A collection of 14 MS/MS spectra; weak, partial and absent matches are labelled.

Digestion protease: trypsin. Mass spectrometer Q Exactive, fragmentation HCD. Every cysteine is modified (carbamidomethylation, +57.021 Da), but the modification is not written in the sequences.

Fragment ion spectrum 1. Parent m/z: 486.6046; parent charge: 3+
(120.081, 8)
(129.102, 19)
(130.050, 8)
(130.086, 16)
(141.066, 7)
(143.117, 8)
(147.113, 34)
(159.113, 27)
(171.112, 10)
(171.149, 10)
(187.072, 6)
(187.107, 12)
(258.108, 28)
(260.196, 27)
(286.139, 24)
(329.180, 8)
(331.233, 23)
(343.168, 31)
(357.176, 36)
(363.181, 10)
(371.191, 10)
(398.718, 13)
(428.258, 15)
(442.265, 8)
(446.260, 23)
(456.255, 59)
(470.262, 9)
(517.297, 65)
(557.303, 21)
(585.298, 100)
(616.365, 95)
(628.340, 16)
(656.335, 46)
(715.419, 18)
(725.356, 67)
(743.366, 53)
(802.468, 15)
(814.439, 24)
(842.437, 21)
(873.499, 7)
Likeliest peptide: RGEIEASVVADAIK, probability 99%
Marked peaks:
  129.102 y1-18
  130.086 y1-17
  143.117 internal VA-28
  147.113 y1
  159.113 internal SV-28
  171.112 internal VA
  187.072 internal GE
  187.107 internal SV
  258.108 internal ADA
  260.196 y2
  286.139 internal VAD
  331.233 y3
  343.168 b3
  357.176 internal VADA
  363.181 b7-18^2
  371.191 internal ADAI
  428.258 a4
  446.260 y4
  456.255 b4
  517.297 y5
  557.303 a5
  585.298 b5
  616.365 y6
  628.340 a6
  656.335 b6
  725.356 b7-18
  743.366 b7
  802.468 y8
  814.439 a8
  842.437 b8
  873.499 y9

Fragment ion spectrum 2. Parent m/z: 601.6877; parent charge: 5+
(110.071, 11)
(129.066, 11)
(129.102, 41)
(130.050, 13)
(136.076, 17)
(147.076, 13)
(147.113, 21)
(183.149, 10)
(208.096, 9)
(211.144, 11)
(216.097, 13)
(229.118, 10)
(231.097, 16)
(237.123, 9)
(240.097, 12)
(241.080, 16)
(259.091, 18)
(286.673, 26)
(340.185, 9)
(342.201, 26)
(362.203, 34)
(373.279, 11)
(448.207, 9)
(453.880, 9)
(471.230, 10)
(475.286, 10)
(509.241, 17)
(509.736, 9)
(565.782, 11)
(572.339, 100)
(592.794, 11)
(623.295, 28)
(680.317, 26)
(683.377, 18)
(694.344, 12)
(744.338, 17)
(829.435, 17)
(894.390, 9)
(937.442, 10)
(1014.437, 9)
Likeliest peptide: KADELHHGEIDNQSTEEEIEQPLSQK, probability 90%
Marked peaks:
  110.071 H immonium
  129.102 y1-18
  147.113 y1
  183.149 internal PL-28
  211.144 internal PL
  216.097 internal QS
  229.118 internal ID
  231.097 internal TE
  241.080 internal EE-18
  259.091 internal EE
  286.673 y5^2
  362.203 y3
  453.880 b12^3
  475.286 y4
  509.241 b9^2
  565.782 b10^2
  572.339 y5
  623.295 b11^2
  680.317 b12^2
  683.377 y6-17
  694.344 b6
  744.338 b13^2
  829.435 y7
  894.390 b16-17^2

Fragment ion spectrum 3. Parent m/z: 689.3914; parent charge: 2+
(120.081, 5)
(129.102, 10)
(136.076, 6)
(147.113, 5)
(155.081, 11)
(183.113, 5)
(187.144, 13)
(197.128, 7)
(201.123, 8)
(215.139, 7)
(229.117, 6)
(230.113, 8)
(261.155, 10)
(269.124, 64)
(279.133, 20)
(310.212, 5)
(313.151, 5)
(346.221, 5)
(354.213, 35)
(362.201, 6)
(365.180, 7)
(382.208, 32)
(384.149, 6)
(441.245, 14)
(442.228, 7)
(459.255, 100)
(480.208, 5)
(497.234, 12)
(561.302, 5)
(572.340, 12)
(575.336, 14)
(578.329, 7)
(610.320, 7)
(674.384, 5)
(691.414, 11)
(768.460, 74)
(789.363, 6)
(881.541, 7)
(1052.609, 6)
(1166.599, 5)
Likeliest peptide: IDPGNLPVIPTNK, probability 99%
Marked peaks:
  129.102 y1-18
  147.113 y1
  155.081 internal PG
  197.128 internal PV
  201.123 a2
  229.117 b2
  261.155 y2
  269.124 internal PGN
  310.212 internal LPV
  313.151 internal PTN
  362.201 y3
  365.180 b4-18
  382.208 internal PGNL
  384.149 internal DPGN
  441.245 y4-18
  442.228 y4-17
  459.255 y4
  480.208 b5-17
  497.234 b5
  572.340 y5
  575.336 y11^2
  578.329 internal PGNLPV
  610.320 b6
  768.460 y7
  881.541 y8
  1052.609 y10

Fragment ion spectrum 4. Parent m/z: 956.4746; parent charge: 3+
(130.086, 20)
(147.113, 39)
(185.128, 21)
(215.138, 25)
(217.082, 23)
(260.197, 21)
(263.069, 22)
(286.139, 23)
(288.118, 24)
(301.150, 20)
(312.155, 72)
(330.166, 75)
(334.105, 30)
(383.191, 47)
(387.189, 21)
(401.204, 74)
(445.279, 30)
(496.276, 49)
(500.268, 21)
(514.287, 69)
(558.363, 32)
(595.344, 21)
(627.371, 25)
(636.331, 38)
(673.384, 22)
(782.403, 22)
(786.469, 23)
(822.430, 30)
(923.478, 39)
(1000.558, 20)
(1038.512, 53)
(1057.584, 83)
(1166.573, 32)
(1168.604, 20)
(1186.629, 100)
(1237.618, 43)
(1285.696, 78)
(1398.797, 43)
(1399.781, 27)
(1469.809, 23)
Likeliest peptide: ITDAVNSVLGDVIADM[+15.9949]AQDTSVNDFIK, probability 90%
Marked peaks:
  130.086 y1-17
  147.113 y1
  185.128 internal IA
  215.138 b2
  217.082 internal TD
  260.197 y2
  263.069 internal DM[+15.9949]
  286.139 internal DAV
  288.118 internal TDA
  301.150 internal VNS
  312.155 b3-18
  330.166 b3
  334.105 internal ADM[+15.9949]
  383.191 b4-18
  387.189 internal TDAV
  401.204 b4
  500.268 b5
  636.331 y5
  782.403 b8-18
  822.430 y7
  923.478 y8
  1038.512 y9
  1166.573 y10
  1237.618 y11

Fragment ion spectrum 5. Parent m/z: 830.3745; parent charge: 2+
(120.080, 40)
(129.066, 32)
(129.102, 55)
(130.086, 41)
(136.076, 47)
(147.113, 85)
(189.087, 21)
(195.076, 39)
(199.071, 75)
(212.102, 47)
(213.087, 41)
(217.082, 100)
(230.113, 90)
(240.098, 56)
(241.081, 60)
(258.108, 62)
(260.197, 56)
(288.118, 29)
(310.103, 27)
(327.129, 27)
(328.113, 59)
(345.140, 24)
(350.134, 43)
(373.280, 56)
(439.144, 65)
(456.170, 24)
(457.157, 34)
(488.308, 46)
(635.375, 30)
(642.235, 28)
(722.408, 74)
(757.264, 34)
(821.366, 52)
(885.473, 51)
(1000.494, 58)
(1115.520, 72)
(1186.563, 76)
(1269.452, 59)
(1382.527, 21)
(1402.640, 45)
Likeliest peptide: QESEADDYSFDLLK, probability 99%
Marked peaks:
  120.080 F immonium
  129.102 y1-18
  130.086 y1-17
  136.076 Y immonium
  147.113 y1
  189.087 internal ES-28
  199.071 internal ES-18
  217.082 internal ES
  230.113 a2
  240.098 b2-18
  241.081 b2-17
  258.108 b2
  260.197 y2
  288.118 internal SEA
  327.129 b3-18
  328.113 b3-17
  345.140 b3
  350.134 internal SFD
  373.280 y3
  456.170 b4-18
  457.157 b4-17
  488.308 y4
  635.375 y5
  642.235 b6-18
  722.408 y6
  757.264 b7-18
  821.366 precursor-18^2
  885.473 y7
  1000.494 y8
  1115.520 y9
  1186.563 y10
  1269.452 b11-18
  1382.527 b12-18
  1402.640 y12

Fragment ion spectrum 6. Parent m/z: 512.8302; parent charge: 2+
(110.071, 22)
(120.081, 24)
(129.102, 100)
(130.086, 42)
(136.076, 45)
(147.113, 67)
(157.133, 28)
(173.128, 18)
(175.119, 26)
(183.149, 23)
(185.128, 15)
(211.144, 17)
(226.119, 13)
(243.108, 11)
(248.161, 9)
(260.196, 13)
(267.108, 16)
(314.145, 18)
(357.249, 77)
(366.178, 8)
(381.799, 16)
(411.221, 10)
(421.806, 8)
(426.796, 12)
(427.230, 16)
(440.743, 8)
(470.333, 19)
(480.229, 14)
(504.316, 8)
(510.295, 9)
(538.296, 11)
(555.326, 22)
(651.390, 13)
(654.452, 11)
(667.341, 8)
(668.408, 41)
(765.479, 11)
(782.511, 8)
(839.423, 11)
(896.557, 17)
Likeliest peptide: KNQAILPLK, probability 99%
Marked peaks:
  129.102 y1-18
  130.086 y1-17
  147.113 y1
  157.133 internal AI-28
  183.149 internal LP-28
  185.128 internal AI
  211.144 internal LP
  226.119 b2-17
  243.108 internal NQ
  260.196 y2
  314.145 internal NQA
  357.249 y3
  427.230 internal NQAI
  470.333 y4
  504.316 precursor-17^2
  538.296 b5-17
  555.326 b5
  654.452 y6
  668.408 b6
  765.479 y7-17
  782.511 y7
  896.557 y8

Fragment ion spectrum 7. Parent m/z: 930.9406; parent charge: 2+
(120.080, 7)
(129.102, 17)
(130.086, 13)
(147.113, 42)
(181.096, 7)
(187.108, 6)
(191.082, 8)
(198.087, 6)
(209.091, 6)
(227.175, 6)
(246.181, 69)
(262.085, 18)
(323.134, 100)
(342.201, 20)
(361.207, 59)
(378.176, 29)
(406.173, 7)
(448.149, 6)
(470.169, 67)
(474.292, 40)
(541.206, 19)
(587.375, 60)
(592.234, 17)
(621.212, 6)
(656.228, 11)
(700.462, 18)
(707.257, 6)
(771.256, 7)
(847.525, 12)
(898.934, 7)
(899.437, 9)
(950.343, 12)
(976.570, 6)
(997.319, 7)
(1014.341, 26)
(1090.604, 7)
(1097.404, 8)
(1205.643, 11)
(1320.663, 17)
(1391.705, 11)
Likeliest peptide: [-17.0265]-QPNM[+15.9949]ADDNEFILLDVK, probability 99%
Marked peaks:
  120.080 F immonium
  129.102 y1-18
  130.086 y1-17
  147.113 y1
  181.096 a2
  191.082 b2-18
  209.091 b2
  227.175 internal IL
  246.181 y2
  262.085 internal NM[+15.9949]
  323.134 b3
  342.201 internal LLD
  361.207 y3
  406.173 b4-64
  448.149 internal NM[+15.9949]AD
  470.169 b4
  474.292 y4
  541.206 b5
  587.375 y5
  592.234 b6-64
  656.228 b6
  700.462 y6
  707.257 b7-64
  771.256 b7
  847.525 y7
  898.934 precursor-64^2
  899.437 precursor-64^2+i
  950.343 b9-64
  976.570 y8
  997.319 b9-17
  1014.341 b9
  1090.604 y9
  1205.643 y10
  1320.663 y11
  1391.705 y12

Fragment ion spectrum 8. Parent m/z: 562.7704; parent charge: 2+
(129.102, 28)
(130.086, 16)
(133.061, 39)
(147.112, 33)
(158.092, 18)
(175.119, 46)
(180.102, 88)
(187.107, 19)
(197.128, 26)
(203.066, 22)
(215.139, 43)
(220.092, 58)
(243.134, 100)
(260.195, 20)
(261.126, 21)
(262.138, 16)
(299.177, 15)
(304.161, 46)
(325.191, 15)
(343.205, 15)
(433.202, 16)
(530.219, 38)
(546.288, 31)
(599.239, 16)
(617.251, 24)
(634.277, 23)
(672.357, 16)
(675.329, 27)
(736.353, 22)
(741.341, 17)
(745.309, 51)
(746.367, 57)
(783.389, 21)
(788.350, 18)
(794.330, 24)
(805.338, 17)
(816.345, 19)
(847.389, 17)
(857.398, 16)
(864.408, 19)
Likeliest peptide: IM[+15.9949]QAM[+15.9949]EEIK, probability 90%
Marked peaks:
  129.102 y1-18
  130.086 y1-17
  147.112 y1
  197.128 b2-64
  260.195 y2
  261.126 b2
  672.357 y6-64
  736.353 y6
  847.389 y7-17
  864.408 y7

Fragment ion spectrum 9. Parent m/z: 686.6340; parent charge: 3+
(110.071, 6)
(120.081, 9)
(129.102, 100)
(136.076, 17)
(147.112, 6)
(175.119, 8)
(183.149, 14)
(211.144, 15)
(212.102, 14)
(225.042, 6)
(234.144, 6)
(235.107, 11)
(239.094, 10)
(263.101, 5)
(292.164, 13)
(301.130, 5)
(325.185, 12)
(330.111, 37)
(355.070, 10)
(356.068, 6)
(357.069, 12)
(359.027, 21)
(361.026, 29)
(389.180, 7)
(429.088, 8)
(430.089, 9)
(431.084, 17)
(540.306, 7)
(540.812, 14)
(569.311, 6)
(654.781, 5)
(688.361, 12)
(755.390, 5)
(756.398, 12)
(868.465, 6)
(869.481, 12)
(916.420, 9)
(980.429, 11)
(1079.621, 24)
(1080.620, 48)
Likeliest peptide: [-17.0265]-QAM[+15.9949]FNPNLYPEEHM[+15.9949]HGK, probability 60%
Marked peaks:
  110.071 H immonium
  120.081 F immonium
  129.102 y1-18
  136.076 Y immonium
  147.112 y1
  330.111 b3
  980.429 y8

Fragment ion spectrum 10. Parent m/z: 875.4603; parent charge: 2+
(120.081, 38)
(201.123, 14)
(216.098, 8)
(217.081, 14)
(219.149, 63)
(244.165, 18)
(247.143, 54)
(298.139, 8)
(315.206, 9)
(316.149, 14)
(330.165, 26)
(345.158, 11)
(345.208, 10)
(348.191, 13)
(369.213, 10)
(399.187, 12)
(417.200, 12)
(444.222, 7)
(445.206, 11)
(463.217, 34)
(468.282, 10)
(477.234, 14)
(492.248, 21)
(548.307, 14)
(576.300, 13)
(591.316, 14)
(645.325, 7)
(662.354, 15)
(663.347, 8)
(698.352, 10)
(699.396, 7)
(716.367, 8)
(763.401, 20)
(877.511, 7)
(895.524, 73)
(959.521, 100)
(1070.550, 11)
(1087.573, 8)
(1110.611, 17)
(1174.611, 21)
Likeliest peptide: FVTDLSQPVTAVM[+15.9949]TPK, probability 99%
Marked peaks:
  120.081 F immonium
  201.123 internal VT
  216.098 internal SQ
  217.081 internal TD
  219.149 a2
  244.165 y2
  247.143 b2
  298.139 internal VTD-18
  316.149 internal VTD
  330.165 internal TDL
  348.191 b3
  369.213 internal PVTA
  417.200 internal TDLS
  445.206 b4-18
  463.217 b4
  468.282 internal PVTAV
  492.248 y4
  548.307 a5
  576.300 b5
  591.316 y5
  645.325 b6-18
  662.354 y6
  763.401 y7
  895.524 y9-64
  959.521 y9
  1070.550 b10-18
  1087.573 y10
  1110.611 y11-64
  1174.611 y11

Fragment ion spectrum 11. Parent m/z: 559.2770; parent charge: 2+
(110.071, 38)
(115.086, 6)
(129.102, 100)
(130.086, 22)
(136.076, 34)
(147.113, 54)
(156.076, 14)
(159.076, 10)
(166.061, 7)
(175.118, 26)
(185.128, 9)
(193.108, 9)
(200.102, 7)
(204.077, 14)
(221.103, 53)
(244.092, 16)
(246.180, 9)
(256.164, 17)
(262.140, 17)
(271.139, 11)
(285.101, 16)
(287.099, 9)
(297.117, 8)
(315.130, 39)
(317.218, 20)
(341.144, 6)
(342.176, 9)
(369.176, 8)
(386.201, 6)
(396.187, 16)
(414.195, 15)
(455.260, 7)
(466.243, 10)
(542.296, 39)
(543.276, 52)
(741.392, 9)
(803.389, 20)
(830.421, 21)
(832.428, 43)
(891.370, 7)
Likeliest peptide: DAKDQANIDK, probability 90%
Marked peaks:
  129.102 y1-18
  130.086 y1-17
  147.113 y1
  159.076 a2
  262.140 y2
  315.130 internal DQA
  414.195 internal ANID
  466.243 y8^2
  542.296 y5-18
  543.276 y5-17
  803.389 y7

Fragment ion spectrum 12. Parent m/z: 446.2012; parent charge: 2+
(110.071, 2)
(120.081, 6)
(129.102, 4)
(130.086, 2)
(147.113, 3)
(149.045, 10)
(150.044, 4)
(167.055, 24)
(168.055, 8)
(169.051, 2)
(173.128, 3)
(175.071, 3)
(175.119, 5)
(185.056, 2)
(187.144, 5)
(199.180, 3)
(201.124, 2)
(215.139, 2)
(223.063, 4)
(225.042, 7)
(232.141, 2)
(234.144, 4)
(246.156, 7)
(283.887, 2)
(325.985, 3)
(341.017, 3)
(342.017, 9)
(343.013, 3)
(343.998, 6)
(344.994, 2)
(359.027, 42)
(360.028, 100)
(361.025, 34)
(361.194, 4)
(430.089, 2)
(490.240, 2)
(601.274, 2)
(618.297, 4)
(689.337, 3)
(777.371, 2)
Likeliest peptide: DSAQEWR, probability 90%
Marked peaks:
  175.071 a2
  175.119 y1
  185.056 b2-18
  361.194 y2
  490.240 y3
  601.274 y4-17
  618.297 y4
  689.337 y5

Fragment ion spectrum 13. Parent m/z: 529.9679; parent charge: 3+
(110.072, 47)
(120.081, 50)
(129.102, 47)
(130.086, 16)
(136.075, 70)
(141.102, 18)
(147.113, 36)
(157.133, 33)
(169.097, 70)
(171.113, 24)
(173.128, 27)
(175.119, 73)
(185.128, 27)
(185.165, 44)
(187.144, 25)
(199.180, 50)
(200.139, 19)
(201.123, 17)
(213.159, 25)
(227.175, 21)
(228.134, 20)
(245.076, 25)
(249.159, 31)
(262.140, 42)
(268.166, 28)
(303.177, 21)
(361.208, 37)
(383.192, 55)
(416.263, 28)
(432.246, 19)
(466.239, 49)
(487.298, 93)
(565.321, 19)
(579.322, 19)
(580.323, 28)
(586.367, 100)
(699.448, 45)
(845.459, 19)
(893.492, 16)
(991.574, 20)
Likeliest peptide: IYQQEQVLVALQR, probability 50%; else LYQQEQVLVALQR, probability 50%
These differ only by I and L, which have the same mass.
Marked peaks under the best match:
  136.075 Y immonium
  175.119 y1
  249.159 a2
  303.177 y2
  416.263 y3
  487.298 y4
  586.367 y5
  699.448 y6

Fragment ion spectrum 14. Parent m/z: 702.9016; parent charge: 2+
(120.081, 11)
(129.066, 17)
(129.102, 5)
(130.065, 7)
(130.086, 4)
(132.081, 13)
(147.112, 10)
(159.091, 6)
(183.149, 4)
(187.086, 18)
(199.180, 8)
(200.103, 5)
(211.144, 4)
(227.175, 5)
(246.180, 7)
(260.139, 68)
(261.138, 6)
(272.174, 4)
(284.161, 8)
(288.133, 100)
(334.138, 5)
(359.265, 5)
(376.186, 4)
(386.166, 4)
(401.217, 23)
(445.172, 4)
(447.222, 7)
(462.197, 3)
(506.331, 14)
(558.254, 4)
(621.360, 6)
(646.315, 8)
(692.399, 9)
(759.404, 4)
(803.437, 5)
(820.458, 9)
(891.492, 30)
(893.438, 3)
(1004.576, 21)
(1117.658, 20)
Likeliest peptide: TWLLAQADFLVK, probability 99%
Marked peaks:
  120.081 F immonium
  129.102 y1-18
  130.086 y1-17
  147.112 y1
  159.091 W immonium
  199.180 internal LL-28
  200.103 internal AQ
  227.175 internal LL
  246.180 y2
  260.139 a2
  288.133 b2
  334.138 internal ADF
  359.265 y3
  376.186 internal DFL
  386.166 internal AQAD
  401.217 b3
  447.222 internal ADFL
  462.197 internal QADF
  506.331 y4
  621.360 y5
  692.399 y6
  820.458 y7
  891.492 y8
  1004.576 y9
  1117.658 y10